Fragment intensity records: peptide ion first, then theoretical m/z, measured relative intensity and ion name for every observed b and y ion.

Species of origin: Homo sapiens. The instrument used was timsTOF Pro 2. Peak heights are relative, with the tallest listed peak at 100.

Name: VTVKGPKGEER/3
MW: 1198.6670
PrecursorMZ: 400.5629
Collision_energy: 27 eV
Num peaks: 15
201.123 21 b2
304.162 37 y2
309.664 23 y5++
358.190 36 y6++
386.701 23 y7++
433.204 20 y3
450.749 100 y8++
490.226 69 y4
500.283 26 y9++
550.807 13 y10++
618.321 35 y5
715.373 41 y6
772.395 100 y7
900.490 36 y8
999.558 12 y9

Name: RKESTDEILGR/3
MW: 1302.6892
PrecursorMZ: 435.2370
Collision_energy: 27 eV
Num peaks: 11
232.140 95 y2
285.203 54 b2
345.224 100 y3
414.246 56 b3
458.309 52 y4
501.278 12 b4
587.351 55 y5
602.326 77 b5
702.378 55 y6
717.353 16 b6
846.395 28 b7

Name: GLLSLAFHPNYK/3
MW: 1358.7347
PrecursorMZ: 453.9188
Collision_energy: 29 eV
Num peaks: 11
310.176 56 y2
329.669 63 y5++
403.203 42 y6++
424.219 26 y3
438.722 74 y7++
521.272 100 y4
658.331 45 y5
805.399 22 y6
876.436 29 y7
989.520 9 y8
1076.552 23 y9

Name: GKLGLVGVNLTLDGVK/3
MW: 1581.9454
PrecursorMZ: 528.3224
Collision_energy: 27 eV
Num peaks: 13
299.208 15 b3
303.203 37 y3
418.230 34 y4
531.314 51 y5
568.382 30 b6
625.403 66 b7
632.361 62 y6
724.472 56 b8
745.445 100 y7
838.515 42 b9
859.488 63 y8
958.557 15 y9
1015.578 77 y10

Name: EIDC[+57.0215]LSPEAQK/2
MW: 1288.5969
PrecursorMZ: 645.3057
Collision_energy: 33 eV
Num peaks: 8
275.171 20 y2
346.208 13 y3
518.192 21 b4
572.304 83 y5
659.336 100 y6
772.420 30 y7
932.451 28 y8
1047.478 12 y9

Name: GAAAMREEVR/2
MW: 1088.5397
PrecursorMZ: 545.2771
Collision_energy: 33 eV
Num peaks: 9
271.140 80 b4
274.187 100 y2
403.230 25 y3
532.273 14 y4
558.282 14 b6
687.324 48 b7
816.367 85 b8
819.414 71 y6
915.435 33 b9

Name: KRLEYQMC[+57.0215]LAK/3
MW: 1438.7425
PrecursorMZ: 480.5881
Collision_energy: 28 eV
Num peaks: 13
285.203 46 b2
331.234 49 y3
345.700 85 b5++
398.287 100 b3
409.730 37 b6++
475.250 93 b7++
491.265 19 y4
527.330 78 b4
555.265 39 b8++
622.305 88 y5
656.331 100 y10++
690.393 20 b5
750.364 41 y6